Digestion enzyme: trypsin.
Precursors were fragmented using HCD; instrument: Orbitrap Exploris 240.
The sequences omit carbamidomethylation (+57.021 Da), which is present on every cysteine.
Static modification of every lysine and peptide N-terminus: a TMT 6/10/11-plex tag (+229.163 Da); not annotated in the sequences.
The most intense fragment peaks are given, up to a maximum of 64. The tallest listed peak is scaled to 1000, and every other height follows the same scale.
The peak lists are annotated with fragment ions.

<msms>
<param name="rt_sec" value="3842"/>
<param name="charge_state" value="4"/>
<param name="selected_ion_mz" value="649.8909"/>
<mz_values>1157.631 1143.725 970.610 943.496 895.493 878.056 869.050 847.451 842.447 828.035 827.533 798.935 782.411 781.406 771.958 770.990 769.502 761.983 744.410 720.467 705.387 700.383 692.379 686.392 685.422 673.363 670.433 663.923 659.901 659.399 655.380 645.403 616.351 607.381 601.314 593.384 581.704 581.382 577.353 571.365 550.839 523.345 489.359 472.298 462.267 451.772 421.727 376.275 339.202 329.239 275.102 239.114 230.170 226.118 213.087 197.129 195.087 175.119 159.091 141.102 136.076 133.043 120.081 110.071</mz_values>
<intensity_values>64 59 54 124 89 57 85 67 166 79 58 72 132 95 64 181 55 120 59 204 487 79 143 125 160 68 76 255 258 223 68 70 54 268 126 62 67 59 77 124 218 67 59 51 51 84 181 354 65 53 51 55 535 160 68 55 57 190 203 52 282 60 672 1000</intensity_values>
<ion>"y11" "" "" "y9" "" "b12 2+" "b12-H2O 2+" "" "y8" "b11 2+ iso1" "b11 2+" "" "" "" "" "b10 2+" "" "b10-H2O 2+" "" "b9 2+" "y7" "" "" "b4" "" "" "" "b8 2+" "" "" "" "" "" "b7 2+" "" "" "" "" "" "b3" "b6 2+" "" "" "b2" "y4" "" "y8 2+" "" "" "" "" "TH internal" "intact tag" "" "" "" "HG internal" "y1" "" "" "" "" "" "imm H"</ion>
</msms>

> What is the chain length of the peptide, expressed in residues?
20 residues.

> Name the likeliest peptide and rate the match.
ELVDGKLILTLTHGSVVSTR 99%